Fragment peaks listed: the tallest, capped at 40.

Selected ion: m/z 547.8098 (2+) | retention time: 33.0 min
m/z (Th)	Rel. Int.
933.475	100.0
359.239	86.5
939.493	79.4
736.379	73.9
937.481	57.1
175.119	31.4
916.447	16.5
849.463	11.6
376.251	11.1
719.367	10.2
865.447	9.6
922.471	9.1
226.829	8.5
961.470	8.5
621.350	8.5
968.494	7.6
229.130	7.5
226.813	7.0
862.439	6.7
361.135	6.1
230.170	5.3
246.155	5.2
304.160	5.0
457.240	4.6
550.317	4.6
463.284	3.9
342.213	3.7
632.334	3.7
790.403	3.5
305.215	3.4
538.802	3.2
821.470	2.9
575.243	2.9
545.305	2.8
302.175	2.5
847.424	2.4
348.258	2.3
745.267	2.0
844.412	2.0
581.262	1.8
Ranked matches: {"[+304.2071]-ASSADIAR": "secure"}
Theoretical neutral mass: 1093.6052 Da
Bonds covered: 7 of 7
Order not shown by the fragments: none
Labelled peaks: 175.12 -> y1, 246.16 -> y2, 359.24 -> y3, 545.31 -> y5, 632.33 -> y6, 719.37 -> y7, 376.25 -> b1, 463.28 -> b2, 550.32 -> b3, 621.35 -> b4, 736.38 -> b5, 849.46 -> b6, 229.13 -> y2-NH3, 342.21 -> y3-NH3, 457.24 -> y4-NH3, 348.26 -> a1, 821.47 -> a6, 538.80 -> precursor-H2O++, 361.14 -> int SSAD, 305.22 -> whole tag

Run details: The peptides result from digestion with trypsin. For these measurements the instrument was Orbitrap Fusion Lumos.